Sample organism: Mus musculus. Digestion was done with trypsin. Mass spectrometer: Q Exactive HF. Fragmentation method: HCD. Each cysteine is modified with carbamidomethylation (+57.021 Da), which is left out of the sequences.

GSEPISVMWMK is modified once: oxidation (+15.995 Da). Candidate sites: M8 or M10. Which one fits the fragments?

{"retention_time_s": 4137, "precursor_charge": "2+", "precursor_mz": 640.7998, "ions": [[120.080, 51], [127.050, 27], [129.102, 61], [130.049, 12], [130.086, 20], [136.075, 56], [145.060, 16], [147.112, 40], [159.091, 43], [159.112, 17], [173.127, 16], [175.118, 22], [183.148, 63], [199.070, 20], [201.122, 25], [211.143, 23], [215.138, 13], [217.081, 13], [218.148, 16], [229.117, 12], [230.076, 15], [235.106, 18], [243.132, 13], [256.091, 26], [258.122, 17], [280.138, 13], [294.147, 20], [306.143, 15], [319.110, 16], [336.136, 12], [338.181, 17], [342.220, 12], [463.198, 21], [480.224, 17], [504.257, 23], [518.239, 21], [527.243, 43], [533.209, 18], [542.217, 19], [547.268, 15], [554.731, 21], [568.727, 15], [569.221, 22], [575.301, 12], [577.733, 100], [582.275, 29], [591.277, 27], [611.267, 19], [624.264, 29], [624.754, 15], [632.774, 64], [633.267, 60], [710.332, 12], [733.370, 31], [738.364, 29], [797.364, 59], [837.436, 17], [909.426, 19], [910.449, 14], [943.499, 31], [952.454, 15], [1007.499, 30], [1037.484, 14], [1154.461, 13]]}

A modification at M10 accounts for y2 at 294.147 and y3 at 480.224, whereas one at M8 does not. Result: site M10, GSEPISVMWM[Oxidation]K.

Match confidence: very high
What each peak is: 147.112: y1, 294.147: y2, 480.224: y3, 611.267: y4, 710.332: y5, 797.364: y6, 910.449: y7, 1007.499: y8, 504.257: y8 2+, 145.060: b2, 129.102: y1-H2O, 130.086: y1-NH3, 463.198: y3-NH3, 547.268: y4-CH4SO, 733.370: y6-CH4SO, 943.499: y8-CH4SO, 127.050: b2-H2O, 256.091: b3-H2O, 159.091: imm. W